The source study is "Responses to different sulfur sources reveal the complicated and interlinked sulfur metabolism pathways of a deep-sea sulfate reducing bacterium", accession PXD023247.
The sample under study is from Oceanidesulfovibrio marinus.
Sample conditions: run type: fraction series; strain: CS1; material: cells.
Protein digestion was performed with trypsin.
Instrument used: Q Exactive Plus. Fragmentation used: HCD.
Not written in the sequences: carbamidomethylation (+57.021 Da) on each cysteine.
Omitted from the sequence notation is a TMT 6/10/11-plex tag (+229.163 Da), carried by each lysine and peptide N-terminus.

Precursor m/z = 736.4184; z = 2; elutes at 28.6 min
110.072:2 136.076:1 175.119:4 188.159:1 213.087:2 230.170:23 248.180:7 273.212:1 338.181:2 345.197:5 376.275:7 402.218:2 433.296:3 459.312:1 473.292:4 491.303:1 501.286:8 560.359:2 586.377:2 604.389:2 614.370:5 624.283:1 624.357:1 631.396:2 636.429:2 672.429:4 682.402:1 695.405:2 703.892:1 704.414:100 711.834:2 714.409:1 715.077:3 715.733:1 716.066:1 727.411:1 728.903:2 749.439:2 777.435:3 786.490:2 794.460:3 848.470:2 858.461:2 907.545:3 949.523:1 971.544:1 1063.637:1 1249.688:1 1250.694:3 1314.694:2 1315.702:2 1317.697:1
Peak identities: {"376.275": "y1+ +K", "624.357": "y3+ +TM(+15.99)", "858.461": "y5+ +YA", "971.544": "y6+ +I", "345.197": "b1+ +D", "402.218": "b2+ +G", "501.286": "b3+ +V", "614.370": "b4+ +I", "777.435": "b5+ +Y", "848.470": "b6+ +A", "949.523": "b7+ +T", "459.312": "y2-CH4SO+", "560.359": "y3-CH4SO+", "631.396": "y4-CH4SO+", "794.460": "y5-CH4SO+", "907.545": "y6-CH4SO+", "1063.637": "y8-CH4SO+", "473.292": "a3+", "586.377": "a4+", "749.439": "a5+", "704.414": "parent-CH4SO++", "727.411": "parent-H2O++", "136.076": "immonium Y", "230.170": "whole tag"}
Best match: DGVIYATM(+15.99)K - 99%
Modifications: oxidation on M8; Monoisotopic mass: 1470.8158 Da; Intensity explained: 76%; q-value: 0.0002; From protein: sulfate adenylyltransferase (sat, A0A6P1ZKR7); Position in protein: 106-114; Taxon: Oceanidesulfovibrio marinus; Neutral mass: 1470.822 Da; Order not shown by the fragments: none